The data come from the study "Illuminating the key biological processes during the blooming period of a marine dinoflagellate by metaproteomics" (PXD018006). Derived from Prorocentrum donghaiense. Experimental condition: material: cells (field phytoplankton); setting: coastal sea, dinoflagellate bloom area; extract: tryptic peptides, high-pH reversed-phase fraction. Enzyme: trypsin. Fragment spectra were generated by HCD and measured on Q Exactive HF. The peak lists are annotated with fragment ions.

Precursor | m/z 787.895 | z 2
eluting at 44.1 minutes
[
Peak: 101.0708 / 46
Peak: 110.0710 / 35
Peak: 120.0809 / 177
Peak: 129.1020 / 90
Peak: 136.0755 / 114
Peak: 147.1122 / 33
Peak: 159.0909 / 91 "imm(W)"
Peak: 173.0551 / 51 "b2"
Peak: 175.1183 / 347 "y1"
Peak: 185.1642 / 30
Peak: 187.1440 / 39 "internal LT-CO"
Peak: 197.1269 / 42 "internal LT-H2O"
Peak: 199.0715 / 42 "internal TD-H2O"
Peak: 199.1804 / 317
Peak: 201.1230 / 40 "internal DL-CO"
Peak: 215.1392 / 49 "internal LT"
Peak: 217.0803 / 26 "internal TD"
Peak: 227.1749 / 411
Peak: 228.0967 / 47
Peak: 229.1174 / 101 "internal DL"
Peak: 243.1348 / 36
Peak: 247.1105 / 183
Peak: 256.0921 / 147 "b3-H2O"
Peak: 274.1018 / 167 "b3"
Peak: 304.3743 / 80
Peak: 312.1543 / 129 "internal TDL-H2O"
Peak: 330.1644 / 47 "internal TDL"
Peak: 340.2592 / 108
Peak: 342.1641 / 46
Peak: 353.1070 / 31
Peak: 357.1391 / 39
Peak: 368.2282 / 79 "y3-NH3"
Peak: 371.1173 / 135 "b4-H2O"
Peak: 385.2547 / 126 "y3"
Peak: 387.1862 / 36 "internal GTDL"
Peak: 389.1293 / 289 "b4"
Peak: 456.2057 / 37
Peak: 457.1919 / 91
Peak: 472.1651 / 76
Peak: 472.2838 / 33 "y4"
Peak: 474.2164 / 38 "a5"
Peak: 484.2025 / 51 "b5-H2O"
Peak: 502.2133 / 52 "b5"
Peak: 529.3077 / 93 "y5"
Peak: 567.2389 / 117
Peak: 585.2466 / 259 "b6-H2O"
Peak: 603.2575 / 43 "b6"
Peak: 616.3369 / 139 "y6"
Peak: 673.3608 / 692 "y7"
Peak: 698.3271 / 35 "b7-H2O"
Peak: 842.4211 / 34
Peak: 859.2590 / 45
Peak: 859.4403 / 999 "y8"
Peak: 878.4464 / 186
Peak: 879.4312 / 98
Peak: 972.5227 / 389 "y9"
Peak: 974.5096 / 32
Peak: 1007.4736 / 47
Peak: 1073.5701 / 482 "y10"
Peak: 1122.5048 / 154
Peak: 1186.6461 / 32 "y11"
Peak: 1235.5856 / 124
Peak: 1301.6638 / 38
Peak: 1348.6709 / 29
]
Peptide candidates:
#1 DGTDLTIWGSGSPLR (almost certain)
Mods: none | Bonds covered: 12 of 14 | Measured neutral mass: 1573.775 Da